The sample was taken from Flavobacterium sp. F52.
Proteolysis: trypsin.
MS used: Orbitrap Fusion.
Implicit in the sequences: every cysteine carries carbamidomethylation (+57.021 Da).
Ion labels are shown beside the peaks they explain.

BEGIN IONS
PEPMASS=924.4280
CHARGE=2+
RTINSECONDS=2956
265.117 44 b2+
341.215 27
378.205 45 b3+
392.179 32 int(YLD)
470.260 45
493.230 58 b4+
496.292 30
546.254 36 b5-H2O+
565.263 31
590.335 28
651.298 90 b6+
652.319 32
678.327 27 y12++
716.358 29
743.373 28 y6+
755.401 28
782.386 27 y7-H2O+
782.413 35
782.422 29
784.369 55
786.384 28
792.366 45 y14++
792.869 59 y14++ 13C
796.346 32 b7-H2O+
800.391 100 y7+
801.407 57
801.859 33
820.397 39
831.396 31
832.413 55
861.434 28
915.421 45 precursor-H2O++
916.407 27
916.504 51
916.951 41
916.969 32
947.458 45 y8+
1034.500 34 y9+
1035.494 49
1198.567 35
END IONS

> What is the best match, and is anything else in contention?
1. TYLDASYSFGSFNTFK | 0.99

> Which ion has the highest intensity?
Ion y7+ is the peak at m/z 800.391: the last 7 residues (GSFNTFK), charge 1+.

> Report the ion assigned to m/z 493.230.
That's b4+ at m/z 493.230, in other words the first 4 residues (TYLD), charge 1+.

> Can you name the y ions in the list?
y6, y7, y8, y9, y12 and y14.